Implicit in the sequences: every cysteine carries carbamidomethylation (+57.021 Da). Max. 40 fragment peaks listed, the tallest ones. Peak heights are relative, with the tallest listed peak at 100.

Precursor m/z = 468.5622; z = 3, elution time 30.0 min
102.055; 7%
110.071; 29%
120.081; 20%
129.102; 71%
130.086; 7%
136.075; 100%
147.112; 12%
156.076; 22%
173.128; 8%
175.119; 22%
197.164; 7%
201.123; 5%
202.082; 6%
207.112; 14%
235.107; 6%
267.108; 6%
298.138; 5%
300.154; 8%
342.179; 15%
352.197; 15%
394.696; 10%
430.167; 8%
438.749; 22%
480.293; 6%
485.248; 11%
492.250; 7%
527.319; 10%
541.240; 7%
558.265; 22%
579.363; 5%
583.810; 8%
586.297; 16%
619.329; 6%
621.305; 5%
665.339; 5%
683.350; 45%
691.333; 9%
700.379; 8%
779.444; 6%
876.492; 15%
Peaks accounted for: {"immonium E": 102.055, "immonium H": 110.071, "immonium F": 120.081, "immonium Y": 136.075, "y1": 175.119, "internal EH": 267.108, "y5^2+": 342.179, "y3": 485.248, "b4-17": 541.240, "b4": 558.265, "y4": 586.297, "y5-18": 665.339, "y5": 683.350}
Peptide call: KYEHYPTFYR 99%
PTMs: none | Mass error: -1.6 ppm | Cleavages seen: 5 of 9 | Source protein: GPR158/179 extracellular domain-containing protein (100118177, A0A7M7G419) | Location: 641-650 | Measured neutral mass: 1402.665 Da
Another precursor seems to contribute: KIADVPAEVKPVH (3+), giving y1 156.076, y3 352.197, y4 480.293, b5 527.319, y5 579.363, y7 779.444, y8 876.492

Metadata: The sample was prepared from Nasonia vitripennis. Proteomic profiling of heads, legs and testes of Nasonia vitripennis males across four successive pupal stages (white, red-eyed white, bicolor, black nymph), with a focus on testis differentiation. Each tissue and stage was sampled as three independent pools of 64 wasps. Protease used: trypsin. Instrument | Q Exactive HF.